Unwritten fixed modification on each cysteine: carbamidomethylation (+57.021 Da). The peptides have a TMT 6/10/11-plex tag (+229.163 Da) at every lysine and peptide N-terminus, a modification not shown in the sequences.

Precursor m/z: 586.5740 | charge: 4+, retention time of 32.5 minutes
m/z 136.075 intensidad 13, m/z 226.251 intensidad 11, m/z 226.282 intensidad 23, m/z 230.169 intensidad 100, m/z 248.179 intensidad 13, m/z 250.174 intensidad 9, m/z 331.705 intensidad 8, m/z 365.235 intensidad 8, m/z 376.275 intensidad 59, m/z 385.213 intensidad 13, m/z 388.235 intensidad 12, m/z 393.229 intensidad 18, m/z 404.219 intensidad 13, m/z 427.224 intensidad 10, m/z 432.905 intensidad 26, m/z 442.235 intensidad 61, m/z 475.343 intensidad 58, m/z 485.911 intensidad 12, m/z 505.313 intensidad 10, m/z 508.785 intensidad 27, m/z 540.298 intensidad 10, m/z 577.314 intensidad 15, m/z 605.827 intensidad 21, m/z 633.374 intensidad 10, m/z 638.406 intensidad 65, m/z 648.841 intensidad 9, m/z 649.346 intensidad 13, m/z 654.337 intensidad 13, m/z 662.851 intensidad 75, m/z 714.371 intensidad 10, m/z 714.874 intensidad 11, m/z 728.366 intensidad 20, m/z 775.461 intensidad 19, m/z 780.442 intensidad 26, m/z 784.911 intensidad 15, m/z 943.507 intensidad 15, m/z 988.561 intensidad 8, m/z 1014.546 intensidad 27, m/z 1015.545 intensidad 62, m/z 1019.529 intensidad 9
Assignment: ERPAYAVHGNMLHYVK
Estimated confidence: 99%
Other contenders: none close
Modifications: only the fixed ones
Formula: C101[13C]8H169N27[15N]2O26S
Precursor mass error: -2.3 ppm
Intensity explained: 64%
Bonds covered: 9 of 15
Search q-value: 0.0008
Protein's organism: Homo sapiens
Neutral mass: 2342.267 Da
Residues the ladder does not order: E1-V7
Fragment assignments: 136.075 = immonium Y, 230.169 = intact tag, 376.275 = y1, 385.213 = b8+++, 388.235 = y4++, 404.219 = b9+++, 442.235 = b10+++, 475.343 = y2, 485.911 = b11+++, 508.785 = b7++, 577.314 = b8++, 605.827 = b9++, 638.406 = y3, 654.337 = b10-NH3++, 662.851 = b10++, 728.366 = b11++, 775.461 = y4, 784.911 = b12++

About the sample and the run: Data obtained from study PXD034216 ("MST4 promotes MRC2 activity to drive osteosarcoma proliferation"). Sample species: Homo sapiens. The digesting enzyme was trypsin. Instrument used: Orbitrap Fusion. Fragmentation used: HCD.